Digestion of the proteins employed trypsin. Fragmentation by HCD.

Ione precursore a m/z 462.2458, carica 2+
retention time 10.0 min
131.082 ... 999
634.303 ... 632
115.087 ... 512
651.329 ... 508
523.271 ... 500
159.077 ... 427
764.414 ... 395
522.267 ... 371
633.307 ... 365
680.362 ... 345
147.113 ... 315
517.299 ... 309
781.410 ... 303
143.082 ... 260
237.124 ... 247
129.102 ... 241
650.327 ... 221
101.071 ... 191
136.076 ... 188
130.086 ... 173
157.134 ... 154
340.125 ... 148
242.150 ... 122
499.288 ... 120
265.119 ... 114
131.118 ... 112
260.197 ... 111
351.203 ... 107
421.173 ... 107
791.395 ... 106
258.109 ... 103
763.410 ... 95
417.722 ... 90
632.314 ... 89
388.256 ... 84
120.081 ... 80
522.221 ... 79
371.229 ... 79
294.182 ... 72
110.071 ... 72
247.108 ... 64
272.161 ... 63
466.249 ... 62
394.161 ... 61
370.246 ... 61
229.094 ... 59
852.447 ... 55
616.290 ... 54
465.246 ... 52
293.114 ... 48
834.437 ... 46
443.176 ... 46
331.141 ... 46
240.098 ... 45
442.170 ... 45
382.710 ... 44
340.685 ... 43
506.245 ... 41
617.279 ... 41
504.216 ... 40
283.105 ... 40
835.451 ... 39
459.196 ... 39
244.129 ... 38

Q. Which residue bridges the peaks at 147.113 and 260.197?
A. The interval measures 113.084 and matches leucine or isoleucine (L/I), residue mass 113.084.

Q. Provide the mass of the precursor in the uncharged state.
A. It is 922.477 Da, since (m/z − 1.00728) × 2 gives that value.

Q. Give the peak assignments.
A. 147.113 [y1]; 260.197 [y2]; 388.256 [y3]; 517.299 [y4]; 680.362 [y5]; 340.685 [y5(2+)]; 781.410 [y6]; 852.447 [y7]; 143.082 [b2]; 244.129 [b3]; 129.102 [y1-H2O]; 130.086 [y1-NH3]; 370.246 [y3-H2O]; 371.229 [y3-NH3]; 499.288 [y4-H2O]; 834.437 [y7-H2O]; 417.722 [y7-H2O(2+)]; 115.087 [a2]; 394.161 [internal-TYE]; 421.173 [internal-YEQ]; 522.221 [internal-TYEQ]; 101.071 [imm. Q]; 136.076 [imm. Y]

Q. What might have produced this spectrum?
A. AATYEQIK
ID confidence: very high, 99%